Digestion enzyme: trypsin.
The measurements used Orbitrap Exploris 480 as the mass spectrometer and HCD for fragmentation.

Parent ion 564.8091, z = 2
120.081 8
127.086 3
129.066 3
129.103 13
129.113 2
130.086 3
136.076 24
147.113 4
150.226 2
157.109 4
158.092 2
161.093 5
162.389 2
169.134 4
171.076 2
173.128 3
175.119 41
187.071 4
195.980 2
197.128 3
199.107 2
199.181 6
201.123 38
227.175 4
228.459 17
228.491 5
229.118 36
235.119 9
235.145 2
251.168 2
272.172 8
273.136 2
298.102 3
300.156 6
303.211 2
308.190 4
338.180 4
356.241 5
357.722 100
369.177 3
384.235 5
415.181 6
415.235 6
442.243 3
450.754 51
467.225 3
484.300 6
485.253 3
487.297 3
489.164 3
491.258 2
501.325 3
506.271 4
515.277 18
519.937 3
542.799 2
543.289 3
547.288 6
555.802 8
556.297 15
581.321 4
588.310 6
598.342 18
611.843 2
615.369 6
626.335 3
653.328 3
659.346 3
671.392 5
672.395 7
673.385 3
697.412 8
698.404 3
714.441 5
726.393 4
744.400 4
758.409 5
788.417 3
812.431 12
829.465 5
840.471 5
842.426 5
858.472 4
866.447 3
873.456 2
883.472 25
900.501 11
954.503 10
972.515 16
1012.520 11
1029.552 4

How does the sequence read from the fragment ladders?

The precursor m/z of 564.8091 at charge 2+ translates to a neutral mass of 1127.604 Da.

Start at 19.018 (water plus a proton) and follow the y series from the C-terminus:
y1 175.119: +156.101 = R
y? 501.325: +326.206 = an unread stretch
y? 615.369: +114.044 = N
y? 714.441: +99.072 = V
y? 829.465: +115.024 = D
y? 900.501: +71.036 = A
y? 1029.552: +129.051 = E
Going from the last y ion to the whole peptide (MH+): 99.06 = V

b ions in order from the N-terminus, measured from a proton (1.007):
b2 229.118: +228.111 = a gap that could be D + L/I, or E + V, or M + P
b3 300.156: +71.038 = A
b4 415.181: +115.025 = D
b? 954.503: +539.322 = an unread stretch
From the last b ion up to MH+ less water: 156.10 = R

Reading, N- to C-terminus: VEADVN[326.206 Da]R (unresolved stretches are given as masses).

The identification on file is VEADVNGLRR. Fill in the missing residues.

Gap 326.206 -> GLR (326.207)
Peptide mass: 1127.605 Da (calculated).

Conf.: near certain, 99%
Fragment annotation: 175.119 y(1); 501.325 y(4); 615.369 y(5); 308.190 y(5)++; 714.441 y(6); 357.722 y(6)++; 829.465 y(7); 415.235 y(7)++; 900.501 y(8); 450.754 y(8)++; 1029.552 y(9); 515.277 y(9)++; 229.118 b(2); 300.156 b(3); 415.181 b(4); 954.503 b(9); 157.109 y(1)-H2O; 158.092 y(1)-NH3; 484.300 y(4)-NH3; 598.342 y(5)-NH3; 697.412 y(6)-NH3; 812.431 y(7)-NH3; 883.472 y(8)-NH3; 442.243 y(8)-NH3++; 1012.520 y(9)-NH3; 506.271 y(9)-H2O++; 201.123 a(2); 555.802 prec-H2O++; 556.297 prec-NH3++; 187.071 int AD; 129.113 R immonium